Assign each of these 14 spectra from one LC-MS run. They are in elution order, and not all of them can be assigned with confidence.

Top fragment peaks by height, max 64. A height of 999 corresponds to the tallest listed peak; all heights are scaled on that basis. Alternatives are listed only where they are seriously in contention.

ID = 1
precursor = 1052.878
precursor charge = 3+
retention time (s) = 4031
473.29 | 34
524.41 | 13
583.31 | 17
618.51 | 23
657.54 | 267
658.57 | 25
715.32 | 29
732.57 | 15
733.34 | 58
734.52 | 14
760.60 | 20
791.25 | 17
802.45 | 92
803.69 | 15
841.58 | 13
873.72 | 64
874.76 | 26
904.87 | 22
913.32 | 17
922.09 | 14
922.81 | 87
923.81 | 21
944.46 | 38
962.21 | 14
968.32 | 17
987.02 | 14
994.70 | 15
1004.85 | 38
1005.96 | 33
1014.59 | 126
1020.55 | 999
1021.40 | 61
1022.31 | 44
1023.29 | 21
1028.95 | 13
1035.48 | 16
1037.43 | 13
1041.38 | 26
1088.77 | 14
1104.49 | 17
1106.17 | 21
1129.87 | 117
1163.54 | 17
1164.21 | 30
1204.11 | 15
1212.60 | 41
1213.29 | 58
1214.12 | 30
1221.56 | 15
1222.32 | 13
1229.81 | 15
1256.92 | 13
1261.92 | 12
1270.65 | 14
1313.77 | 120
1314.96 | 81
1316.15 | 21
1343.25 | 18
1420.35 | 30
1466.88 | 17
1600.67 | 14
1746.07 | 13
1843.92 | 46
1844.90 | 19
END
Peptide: [TMT6plex]-ATTDN[Deamidated]SPS[Phospho]SK[TMT6plex]AEDGPAK[TMT6plex]EEPK[TMT6plex] (85%) or something unlisted (15%)
Assigned peaks:
1020.55: parent-H3PO4^3+
657.54: y8^2+
1313.77: y8
802.45: b6-H2O
922.81: b13^2+
1314.96: y8 13C
873.72: b13-H3PO4^2+
733.34: b5
1843.92: b13
1212.60: y16^2+
473.29: y2
618.51: b4
1844.90: b13 13C
734.52: b5 13C

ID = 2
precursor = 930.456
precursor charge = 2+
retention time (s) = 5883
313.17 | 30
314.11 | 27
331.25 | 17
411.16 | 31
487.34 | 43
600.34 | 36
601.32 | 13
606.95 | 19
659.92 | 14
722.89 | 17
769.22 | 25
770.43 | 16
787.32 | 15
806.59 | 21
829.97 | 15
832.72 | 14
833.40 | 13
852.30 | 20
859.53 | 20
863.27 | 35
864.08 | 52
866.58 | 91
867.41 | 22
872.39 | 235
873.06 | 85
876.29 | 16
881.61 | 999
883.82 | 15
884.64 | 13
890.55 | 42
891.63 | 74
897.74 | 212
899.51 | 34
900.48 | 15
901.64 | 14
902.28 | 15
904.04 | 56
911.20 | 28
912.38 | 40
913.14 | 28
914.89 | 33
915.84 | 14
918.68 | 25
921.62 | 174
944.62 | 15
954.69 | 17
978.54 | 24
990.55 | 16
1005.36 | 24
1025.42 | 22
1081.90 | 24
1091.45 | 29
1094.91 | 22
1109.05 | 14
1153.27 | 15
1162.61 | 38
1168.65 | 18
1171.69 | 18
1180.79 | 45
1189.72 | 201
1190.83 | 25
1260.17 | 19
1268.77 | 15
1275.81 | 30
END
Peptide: [TMT6plex]-TSS[Phospho]IATALNTSGAGGSR (55%) or [TMT6plex]-TS[Phospho]SIATALNTSGAGGSR (25%) or [TMT6plex]-T[Phospho]SSIATALNTSGAGGSR (10%)
These differ only in where the modification sits.
Assigned peaks (first sequence):
881.61: parent-H3PO4^2+
921.62: parent-H2O^2+
1162.61: y13
600.34: b4-H3PO4
1275.81: y14
1091.45: y12
769.22: b5
806.59: y9
1171.69: b10-H3PO4
601.32: b4-H3PO4 13C

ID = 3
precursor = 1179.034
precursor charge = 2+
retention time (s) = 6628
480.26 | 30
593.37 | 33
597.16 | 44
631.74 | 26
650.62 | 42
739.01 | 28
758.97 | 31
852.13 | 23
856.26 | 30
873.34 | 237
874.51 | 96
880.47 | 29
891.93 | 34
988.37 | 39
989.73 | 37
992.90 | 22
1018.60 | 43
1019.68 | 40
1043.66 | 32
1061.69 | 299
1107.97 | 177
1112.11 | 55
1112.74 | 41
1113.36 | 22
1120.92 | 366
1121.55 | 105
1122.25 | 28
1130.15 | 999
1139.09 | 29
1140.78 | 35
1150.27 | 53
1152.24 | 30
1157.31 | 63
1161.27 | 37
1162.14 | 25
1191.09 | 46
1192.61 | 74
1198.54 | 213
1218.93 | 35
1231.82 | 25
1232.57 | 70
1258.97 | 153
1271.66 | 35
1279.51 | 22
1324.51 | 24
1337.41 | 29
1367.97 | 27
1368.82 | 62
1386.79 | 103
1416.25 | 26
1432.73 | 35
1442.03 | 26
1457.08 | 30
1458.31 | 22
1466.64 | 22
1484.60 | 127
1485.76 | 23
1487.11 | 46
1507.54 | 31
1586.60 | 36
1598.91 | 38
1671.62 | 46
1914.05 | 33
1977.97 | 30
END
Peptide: [TMT6plex]-SYLGPGSTS[Phospho]PLDNSNNPN[Deamidated]GR (70%) or something unlisted (30%)
Assigned peaks:
1130.15: parent-H3PO4^2+
1061.69: b9-H3PO4
873.34: y8
1198.54: y11
1484.60: b12
1386.79: b12-H3PO4
874.51: y8 13C
988.37: y9
1598.91: b13
1271.66: b11-H3PO4
593.37: b3
856.26: y8-NH3
480.26: b2
1485.76: b12 13C

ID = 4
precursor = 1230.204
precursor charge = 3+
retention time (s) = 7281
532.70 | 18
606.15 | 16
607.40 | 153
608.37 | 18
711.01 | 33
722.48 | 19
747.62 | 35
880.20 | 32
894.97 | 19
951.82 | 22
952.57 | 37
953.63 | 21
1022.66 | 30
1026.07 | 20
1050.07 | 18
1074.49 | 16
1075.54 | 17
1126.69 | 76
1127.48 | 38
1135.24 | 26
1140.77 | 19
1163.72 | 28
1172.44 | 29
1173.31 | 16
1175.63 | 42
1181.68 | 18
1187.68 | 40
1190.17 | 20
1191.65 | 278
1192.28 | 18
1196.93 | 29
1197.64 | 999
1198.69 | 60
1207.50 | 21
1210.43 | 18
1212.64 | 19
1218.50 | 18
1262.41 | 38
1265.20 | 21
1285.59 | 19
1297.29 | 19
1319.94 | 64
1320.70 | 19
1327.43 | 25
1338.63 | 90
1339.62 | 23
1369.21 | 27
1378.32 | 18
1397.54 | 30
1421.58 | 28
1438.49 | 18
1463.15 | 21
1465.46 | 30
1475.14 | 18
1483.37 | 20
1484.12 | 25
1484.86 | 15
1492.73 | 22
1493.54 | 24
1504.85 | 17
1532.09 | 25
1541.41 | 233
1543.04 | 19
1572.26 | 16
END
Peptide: [TMT6plex]-STGVSFWTQDSDENEQERQS[Phospho]DTEDGSSK[TMT6plex] at M+1 (60%) or [TMT6plex]-STGVSFWTQDS[Phospho]DENEQERQSDTEDGSSK[TMT6plex] at M+1 (10%) or [TMT6plex]-STGVS[Phospho]FWTQDSDENEQERQSDTEDGSSK[TMT6plex] at M+1 (10%) or something unlisted (20%)
These differ only in where the modification sits.
Assigned peaks (first sequence):
1197.64: parent-H3PO4^3+
1541.41: b24^2+
607.40: y4
1338.63: b10
1126.69: y18-H3PO4^2+
1319.94: b21-H3PO4^2+
1175.63: y18^2+
1262.41: b20-H3PO4^2+
952.57: y7
1465.46: y23-H3PO4^2+
1163.72: b18^2+
1339.62: b10 13C
953.63: y7 13C
608.37: y4 13C

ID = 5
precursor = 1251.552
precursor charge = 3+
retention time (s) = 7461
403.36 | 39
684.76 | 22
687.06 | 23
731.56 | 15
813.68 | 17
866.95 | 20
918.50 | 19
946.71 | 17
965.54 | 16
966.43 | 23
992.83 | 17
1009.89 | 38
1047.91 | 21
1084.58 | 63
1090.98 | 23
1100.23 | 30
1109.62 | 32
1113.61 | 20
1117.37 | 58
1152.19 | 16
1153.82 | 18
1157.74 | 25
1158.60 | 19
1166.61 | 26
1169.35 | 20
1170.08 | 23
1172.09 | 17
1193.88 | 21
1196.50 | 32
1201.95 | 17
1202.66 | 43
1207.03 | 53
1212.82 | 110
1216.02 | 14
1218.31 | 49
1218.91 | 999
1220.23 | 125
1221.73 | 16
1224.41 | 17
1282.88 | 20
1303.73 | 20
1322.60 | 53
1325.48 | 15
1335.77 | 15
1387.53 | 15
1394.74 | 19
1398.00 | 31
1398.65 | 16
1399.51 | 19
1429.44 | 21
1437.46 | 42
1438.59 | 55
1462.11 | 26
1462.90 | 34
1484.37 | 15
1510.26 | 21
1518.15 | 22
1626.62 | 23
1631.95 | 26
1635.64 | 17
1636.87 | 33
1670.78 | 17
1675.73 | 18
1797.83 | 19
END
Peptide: [TMT6plex]-FSGEEGEIEDDES[Phospho]GTEN[Deamidated]REEK[TMT6plex]DSLQPSAE (50%) or [TMT6plex]-FSGEEGEIEDDES[Phospho]GTENREEK[TMT6plex]DSLQ[Deamidated]PSAE (25%) or [TMT6plex]-FSGEEGEIEDDES[Phospho]GTENREEK[TMT6plex]DSLQPSAE at M+1 (5%) or something unlisted (20%)
A deamidated peptide is hard to tell from a heavier isotope of the unmodified one.
Assigned peaks (first sequence):
1218.91: parent-H3PO4^3+
1438.59: y24-H3PO4^2+
1322.60: b10
403.36: y4
1462.90: b22-H3PO4^2+
1109.62: y18-H3PO4^2+
1626.62: b25-H3PO4^2+
1170.08: b28-H3PO4^3+
866.95: y13^2+

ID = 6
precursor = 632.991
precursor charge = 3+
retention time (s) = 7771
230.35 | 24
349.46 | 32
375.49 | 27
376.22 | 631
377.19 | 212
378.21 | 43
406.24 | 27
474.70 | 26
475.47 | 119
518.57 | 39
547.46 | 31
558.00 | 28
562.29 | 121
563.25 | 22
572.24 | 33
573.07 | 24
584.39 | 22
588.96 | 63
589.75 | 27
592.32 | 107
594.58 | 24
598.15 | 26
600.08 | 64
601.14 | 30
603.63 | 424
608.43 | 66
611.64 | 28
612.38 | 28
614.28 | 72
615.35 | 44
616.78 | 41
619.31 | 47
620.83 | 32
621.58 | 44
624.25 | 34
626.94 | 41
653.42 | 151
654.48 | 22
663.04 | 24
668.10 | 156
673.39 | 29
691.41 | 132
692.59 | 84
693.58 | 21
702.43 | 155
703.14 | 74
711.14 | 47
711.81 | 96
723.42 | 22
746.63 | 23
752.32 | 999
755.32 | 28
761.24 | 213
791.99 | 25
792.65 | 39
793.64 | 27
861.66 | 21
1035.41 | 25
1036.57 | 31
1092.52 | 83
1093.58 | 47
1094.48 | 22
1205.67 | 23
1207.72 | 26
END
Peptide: [TMT6plex]-EGYNVY[Phospho]GIESVK[TMT6plex] at M+1 (50%) or [TMT6plex]-EGY[Phospho]NVYGIESVK[TMT6plex] at M+1 (40%)
These differ only in where the modification sits.
Assigned peaks (first sequence):
752.32: b11-H2O^2+
376.22: y1
603.63: b8^2+
761.24: b11^2+ or y11-NH3^2+
377.19: y1 13C
668.10: b9^2+
702.43: b10-H2O^2+
691.41: y4
562.29: y3
475.47: y2
1092.52: b7
1093.58: b7 13C
673.39: y4-H2O
1035.41: b6
1205.67: b8
563.25: y3 13C
861.66: y6

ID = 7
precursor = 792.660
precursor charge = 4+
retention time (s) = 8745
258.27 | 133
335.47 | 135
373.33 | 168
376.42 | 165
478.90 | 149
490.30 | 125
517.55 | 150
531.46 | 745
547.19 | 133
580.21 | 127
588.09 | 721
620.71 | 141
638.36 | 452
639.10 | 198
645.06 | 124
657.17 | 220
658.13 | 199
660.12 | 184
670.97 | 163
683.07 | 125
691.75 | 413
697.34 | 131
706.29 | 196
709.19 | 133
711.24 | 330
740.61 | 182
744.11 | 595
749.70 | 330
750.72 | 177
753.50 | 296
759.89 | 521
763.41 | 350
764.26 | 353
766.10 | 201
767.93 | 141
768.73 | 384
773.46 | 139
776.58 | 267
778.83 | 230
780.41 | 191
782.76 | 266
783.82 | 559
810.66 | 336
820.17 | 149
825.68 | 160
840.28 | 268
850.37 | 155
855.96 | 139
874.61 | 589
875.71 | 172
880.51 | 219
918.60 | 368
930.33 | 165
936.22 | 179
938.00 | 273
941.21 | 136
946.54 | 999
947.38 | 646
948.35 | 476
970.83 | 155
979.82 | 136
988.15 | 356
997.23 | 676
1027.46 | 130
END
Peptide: [TMT6plex]-NM[Oxidation]TVEQLLTGSPTS[Phospho]PTVEPEK[TMT6plex]PTR at M+1 (40%) or [TMT6plex]-NM[Oxidation]TVEQLLTGSPTSPT[Phospho]VEPEK[TMT6plex]PTR at M+1 (10%) or [TMT6plex]-NM[Oxidation]TVEQLLTGS[Phospho]PTSPTVEPEK[TMT6plex]PTR at M+1 (5%) or something unlisted (45%)
These differ only in where the modification sits.
Assigned peaks (first sequence):
946.54: y15^2+
997.23: y16^2+
874.61: y13^2+
740.61: y18^3+
373.33: y3
825.68: y13-H3PO4^2+ or y12^2+
478.90: y6^2+
767.93: parent-H3PO4^4+

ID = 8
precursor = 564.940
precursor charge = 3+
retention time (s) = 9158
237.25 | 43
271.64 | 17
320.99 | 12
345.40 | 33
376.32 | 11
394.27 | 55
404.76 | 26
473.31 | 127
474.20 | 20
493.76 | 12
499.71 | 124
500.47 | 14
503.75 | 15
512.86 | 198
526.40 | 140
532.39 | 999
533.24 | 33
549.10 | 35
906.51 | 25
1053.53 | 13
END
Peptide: [TMT6plex]-ENS[Phospho]VAPFVLYSGT (20%) or [TMT6plex]-ENSVAPFVLYS[Phospho]GT (10%) or something unlisted (70%)
These differ only in where the modification sits.
Assigned peaks (first sequence):
532.39: parent-H3PO4^3+
473.31: b2
237.25: b2^2+
474.20: b2 13C
1053.53: y10

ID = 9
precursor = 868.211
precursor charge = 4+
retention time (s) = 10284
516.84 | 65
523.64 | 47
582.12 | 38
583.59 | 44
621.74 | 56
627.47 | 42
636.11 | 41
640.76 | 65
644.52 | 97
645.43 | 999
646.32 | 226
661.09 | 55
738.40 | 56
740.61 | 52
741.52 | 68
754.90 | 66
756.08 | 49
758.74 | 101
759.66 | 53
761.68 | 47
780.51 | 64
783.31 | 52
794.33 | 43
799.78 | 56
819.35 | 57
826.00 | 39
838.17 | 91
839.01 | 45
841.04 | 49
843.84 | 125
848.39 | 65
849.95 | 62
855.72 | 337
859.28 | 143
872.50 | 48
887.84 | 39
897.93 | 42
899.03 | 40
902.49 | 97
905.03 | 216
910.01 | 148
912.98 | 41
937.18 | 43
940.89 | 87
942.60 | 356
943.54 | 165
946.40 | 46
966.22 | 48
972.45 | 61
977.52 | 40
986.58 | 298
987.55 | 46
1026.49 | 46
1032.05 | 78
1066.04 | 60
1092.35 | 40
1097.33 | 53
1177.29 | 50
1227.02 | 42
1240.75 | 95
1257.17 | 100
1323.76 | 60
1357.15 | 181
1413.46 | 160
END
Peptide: [TMT6plex]-AELVVIEDAAT[Phospho]PREPAPLN[Deamidated]GSAAELPATK[TMT6plex] (85%) or something unlisted (15%)
Assigned peaks:
645.43: y4
646.32: y4 13C
1357.15: b24^2+
1413.46: b25^2+
843.84: parent-H3PO4^4+
758.74: y5
902.49: b14^2+ or b15-H3PO4^2+
1240.75: b10
838.17: b13^2+
1323.76: b11-H3PO4
759.66: y5 13C
740.61: y5-H2O
627.47: y4-H2O

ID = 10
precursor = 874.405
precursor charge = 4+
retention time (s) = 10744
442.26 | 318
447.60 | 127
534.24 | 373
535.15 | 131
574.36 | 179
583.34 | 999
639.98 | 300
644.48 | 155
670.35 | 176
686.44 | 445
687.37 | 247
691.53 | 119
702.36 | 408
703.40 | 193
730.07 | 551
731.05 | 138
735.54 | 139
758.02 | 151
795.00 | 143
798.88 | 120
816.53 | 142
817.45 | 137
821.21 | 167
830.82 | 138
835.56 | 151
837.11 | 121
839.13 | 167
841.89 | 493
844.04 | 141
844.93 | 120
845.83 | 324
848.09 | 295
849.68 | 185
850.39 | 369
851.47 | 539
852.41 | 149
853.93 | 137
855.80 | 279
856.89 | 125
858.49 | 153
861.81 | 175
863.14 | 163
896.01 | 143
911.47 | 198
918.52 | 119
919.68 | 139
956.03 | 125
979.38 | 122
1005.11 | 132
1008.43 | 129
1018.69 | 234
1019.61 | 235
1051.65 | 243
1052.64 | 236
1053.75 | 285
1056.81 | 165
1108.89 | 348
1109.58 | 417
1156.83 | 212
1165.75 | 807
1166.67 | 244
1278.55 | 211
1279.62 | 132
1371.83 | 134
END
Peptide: [TMT6plex]-TPS[Phospho]QQSNILDN[Deamidated]GQEDVSPSGQWNPYPLGR (70%) or [TMT6plex]-TPS[Phospho]QQSNILDNGQEDVSPSGQWN[Deamidated]PYPLGR (5%) or something unlisted (25%)
Assigned peaks (first sequence):
1165.75: y21^2+
730.07: y13^2+
851.47: b5
686.44: y12^2+
702.36: y6
850.39: parent-H3PO4^4+
1108.89: y20^2+
442.26: y4
639.98: b9^2+
1051.65: y19^2+
1278.55: b9
703.40: y6 13C
863.14: b14-H3PO4^2+
852.41: b5 13C
816.53: y7
1371.83: y12
1279.62: b9 13C
837.11: y15^2+

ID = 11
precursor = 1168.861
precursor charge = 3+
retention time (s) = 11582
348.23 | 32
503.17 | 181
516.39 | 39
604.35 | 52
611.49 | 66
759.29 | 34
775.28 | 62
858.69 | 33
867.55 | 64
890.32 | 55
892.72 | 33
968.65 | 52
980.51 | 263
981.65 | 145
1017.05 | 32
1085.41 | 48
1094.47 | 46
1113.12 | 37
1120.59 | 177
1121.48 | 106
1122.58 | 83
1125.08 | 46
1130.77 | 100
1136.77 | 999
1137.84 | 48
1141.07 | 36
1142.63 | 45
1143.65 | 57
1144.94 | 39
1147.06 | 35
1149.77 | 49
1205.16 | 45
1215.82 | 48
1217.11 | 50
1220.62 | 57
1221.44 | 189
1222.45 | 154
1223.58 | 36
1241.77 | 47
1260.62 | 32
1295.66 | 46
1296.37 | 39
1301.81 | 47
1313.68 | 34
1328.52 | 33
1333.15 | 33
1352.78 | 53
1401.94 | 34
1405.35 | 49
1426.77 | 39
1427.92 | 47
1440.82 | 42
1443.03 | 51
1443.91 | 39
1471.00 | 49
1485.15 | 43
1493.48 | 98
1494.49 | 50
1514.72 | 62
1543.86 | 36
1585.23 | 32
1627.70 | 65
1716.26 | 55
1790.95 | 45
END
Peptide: [TMT6plex]-SGSEYNLPAFMSLYS[Phospho]PTETPSGSSTTPSSGR (70%) or [TMT6plex]-SGSEYNLPAFMS[Phospho]LYSPTETPSGSSTTPSSGR (10%) or something unlisted (20%)
These differ only in where the modification sits.
Assigned peaks (first sequence):
980.51: b7
1221.44: y13
503.17: y5
1120.59: y12
1222.45: y13 13C
981.65: b7 13C
1121.48: y12 13C
611.49: y13^2+
867.55: b6
604.35: y6
1241.77: b20^2+
1295.66: b10
1142.63: b18^2+
1426.77: b11
1313.68: b22^2+

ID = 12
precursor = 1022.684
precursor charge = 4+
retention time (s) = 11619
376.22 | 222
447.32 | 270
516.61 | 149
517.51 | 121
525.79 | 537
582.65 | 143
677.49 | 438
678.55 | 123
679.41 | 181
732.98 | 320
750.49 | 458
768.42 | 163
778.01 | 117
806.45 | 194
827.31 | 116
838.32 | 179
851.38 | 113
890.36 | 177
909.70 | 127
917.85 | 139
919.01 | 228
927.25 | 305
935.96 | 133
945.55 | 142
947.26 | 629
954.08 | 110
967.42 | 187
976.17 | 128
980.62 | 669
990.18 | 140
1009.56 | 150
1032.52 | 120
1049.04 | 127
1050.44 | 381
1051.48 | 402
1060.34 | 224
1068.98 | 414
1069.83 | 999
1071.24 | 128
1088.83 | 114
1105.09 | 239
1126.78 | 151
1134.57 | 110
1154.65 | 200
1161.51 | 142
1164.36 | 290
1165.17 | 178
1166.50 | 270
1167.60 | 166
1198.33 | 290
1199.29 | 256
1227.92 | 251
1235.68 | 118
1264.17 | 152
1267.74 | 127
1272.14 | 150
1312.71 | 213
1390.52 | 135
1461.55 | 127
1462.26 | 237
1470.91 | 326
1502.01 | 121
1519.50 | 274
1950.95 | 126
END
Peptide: [TMT6plex]-GQTYATEWSDDES[Phospho]GNPFGGNEAN[Deamidated]GGANPFEDDAK[TMT6plex] at M+1 (70%) or [TMT6plex]-GQTYATEWSDDES[Phospho]GNPFGGN[Deamidated]EANGGANPFEDDAK[TMT6plex] at M+1 (10%) or [TMT6plex]-GQTYATEWSDDES[Phospho]GN[Deamidated]PFGGNEANGGANPFEDDAK[TMT6plex] at M+1 (5%) or something unlisted (15%)
Assigned peaks (first sequence):
980.62: b7
947.26: y17^2+
525.79: y7^2+
750.49: b5
677.49: y4
1068.98: y19^2+
1050.44: y7
732.98: y12^2+
1164.36: y8
1519.50: b27^2+
1166.50: b8
447.32: y2
1227.92: b21-H3PO4^2+
1462.26: b26^2+
376.22: y1
1154.65: y21^2+
806.45: y5
679.41: b4
1165.17: y8 13C
890.36: b13^2+ or y15^2+
1167.60: b8 13C
768.42: y13^2+
1461.55: y26^2+
1267.74: b21-H2O^2+
1049.04: b17-H3PO4^2+
678.55: y4 13C
1032.52: y7-H2O
1235.68: y9
851.38: b6

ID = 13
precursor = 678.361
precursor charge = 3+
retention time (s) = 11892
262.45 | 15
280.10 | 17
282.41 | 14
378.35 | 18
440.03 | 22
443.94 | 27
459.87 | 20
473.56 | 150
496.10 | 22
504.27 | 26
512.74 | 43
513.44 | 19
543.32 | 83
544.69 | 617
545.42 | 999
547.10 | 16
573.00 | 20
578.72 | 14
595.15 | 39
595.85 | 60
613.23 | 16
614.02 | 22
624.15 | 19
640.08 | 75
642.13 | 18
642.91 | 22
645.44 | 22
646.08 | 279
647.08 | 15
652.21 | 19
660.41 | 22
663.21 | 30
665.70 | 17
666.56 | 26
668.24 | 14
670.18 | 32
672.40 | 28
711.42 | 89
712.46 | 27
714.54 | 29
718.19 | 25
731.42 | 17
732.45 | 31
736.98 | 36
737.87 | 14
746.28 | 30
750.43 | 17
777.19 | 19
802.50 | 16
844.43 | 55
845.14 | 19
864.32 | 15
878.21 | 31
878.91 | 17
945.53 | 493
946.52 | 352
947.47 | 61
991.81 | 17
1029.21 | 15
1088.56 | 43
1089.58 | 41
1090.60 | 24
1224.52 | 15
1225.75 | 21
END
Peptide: [TMT6plex]-SLWDLTPLS[Phospho]PAPLASR (99%)
Assigned peaks:
544.69: y10^2+
945.53: b6
946.52: b6 13C
646.08: parent-H3PO4^3+
473.56: b6^2+
711.42: y7
543.32: y5
844.43: b5
1088.56: y10
736.98: b11-H2O^2+
672.40: parent-H2O^3+
712.46: y7 13C
660.41: y13-H3PO4^2+
642.91: y12-H2O^2+

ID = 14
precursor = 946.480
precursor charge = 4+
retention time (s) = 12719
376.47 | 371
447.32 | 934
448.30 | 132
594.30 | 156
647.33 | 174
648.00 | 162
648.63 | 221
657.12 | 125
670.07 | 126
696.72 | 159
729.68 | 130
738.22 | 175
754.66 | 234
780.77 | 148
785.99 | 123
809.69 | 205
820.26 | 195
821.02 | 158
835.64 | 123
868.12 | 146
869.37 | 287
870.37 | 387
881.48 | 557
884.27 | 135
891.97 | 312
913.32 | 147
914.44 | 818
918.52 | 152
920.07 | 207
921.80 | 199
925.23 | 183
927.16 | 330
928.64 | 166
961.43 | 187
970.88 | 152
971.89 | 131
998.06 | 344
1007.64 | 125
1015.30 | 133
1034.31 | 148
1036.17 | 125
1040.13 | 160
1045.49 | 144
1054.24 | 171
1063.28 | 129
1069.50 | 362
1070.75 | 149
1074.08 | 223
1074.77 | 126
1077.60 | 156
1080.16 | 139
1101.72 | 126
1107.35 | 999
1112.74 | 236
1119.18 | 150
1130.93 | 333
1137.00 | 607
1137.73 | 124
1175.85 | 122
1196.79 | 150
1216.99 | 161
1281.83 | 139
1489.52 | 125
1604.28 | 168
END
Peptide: [TMT6plex]-HLSNVSSTGS[Phospho]IDMVDSPQLATLADEVSASLAK[TMT6plex] at M+1 (15%) or [TMT6plex]-HLSNVSS[Phospho]TGSIDMVDSPQLATLADEVSASLAK[TMT6plex] at M+1 (5%) or [TMT6plex]-HLSNVSST[Phospho]GSIDMVDSPQLATLADEVSASLAK[TMT6plex] at M+1 (5%) or [TMT6plex]-HLSNVS[Phospho]STGSIDMVDSPQLATLADEVSASLAK[TMT6plex] at M+1 (5%) or something unlisted (70%)
These differ only in where the modification sits.
Assigned peaks (first sequence):
447.32: y2
376.47: y1
927.16: b15^2+
869.37: b14^2+
1112.74: b9
754.66: b12^2+
1074.08: b18-H2O^2+
809.69: y14^2+
820.26: b13^2+ or b14-H3PO4^2+
647.33: y4
648.00: b11-H3PO4^2+
970.88: b16^2+
1034.31: b18-H3PO4^2+
448.30: y2 13C
1489.52: b26^2+

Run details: Material from Mus musculus was analysed. Striatum lysed in RIPA, acetone precipitated, reduced/alkylated, trypsin digested, TMT labelled and pooled; phosphopeptides enriched with Fe-NTA; nanoLC on PepMap C18 (240 min gradient), Orbitrap Fusion SPS-MS3. The peptides come from proteins digested with trypsin. MS2 spectra: CID, acquired on Orbitrap Fusion. Fragment masses are of low resolution, good to about 0.5 m/z.